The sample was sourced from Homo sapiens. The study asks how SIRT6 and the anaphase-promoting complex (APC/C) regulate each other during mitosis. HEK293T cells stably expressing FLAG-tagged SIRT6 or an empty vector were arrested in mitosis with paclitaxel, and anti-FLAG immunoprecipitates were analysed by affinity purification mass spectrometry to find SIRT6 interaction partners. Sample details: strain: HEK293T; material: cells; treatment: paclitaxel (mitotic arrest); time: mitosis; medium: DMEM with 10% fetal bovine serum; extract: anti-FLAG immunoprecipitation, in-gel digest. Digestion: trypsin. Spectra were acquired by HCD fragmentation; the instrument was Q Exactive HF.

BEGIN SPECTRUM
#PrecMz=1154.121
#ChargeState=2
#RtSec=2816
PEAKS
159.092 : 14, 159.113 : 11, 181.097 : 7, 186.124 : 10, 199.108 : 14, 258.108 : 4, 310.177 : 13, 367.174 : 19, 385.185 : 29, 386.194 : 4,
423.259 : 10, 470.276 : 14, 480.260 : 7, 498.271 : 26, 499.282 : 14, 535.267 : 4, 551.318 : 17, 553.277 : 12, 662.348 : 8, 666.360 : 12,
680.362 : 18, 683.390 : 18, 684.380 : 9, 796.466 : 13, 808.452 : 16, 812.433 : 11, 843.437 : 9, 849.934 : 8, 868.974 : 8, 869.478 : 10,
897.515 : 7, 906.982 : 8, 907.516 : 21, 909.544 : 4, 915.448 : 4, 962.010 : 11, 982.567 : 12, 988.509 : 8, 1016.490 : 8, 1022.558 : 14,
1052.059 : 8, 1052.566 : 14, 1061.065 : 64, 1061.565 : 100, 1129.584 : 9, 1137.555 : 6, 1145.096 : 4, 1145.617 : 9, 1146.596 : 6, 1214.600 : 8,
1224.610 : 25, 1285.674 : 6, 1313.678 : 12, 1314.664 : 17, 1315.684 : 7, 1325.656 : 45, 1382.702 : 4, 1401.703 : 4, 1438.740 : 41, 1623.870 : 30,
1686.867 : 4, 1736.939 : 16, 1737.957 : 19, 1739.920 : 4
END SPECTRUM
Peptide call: SVPTWLK[Carbamidomethyl]LTSDDVKEQIYK (prob. 90%)
Intensity explained: 80%
Bond coverage: 14 of 18
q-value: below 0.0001
From protein: Small ribosomal subunit protein uS15 (RPS13, P62277)
Identified fragments: W immonium 159.092 | a(2) 159.113 | internal PT-18 181.097 | internal PT 199.108 | internal EQ 258.108 | y(2) 310.177 | internal PTW-18 367.174 | internal PTW 385.185 | y(3) 423.259 | internal PTWL 498.271 | y(4) 551.318 | b(5)-18 553.277 | y(5)-18 662.348 | b(6)-18 666.360 | y(5) 680.362 | internal PTWLK[Carbamidomethyl] 683.390 | b(6) 684.380 | internal PTWLK[Carbamidomethyl]L 796.466 | y(6) 808.452 | y(13)^2 812.433 | y(14)^2 868.974 | b(7) 869.478 | y(7) 907.516 | y(15)^2 962.010 | b(8) 982.567 | y(8) 1022.558 | y(17)-18^2 1052.059 | y(17)-17^2 1052.566 | y(17)^2 1061.065 | y(17)^2 iso1 1061.565 | p-18^2 1145.096 | p-17^2 1145.617 | y(10) 1224.610 | b(11) 1285.674 | y(11) 1325.656 | b(12)-18 1382.702 | y(12) 1438.740 | y(13) 1623.870 | y(14) 1736.939 | y(14) iso1 1737.957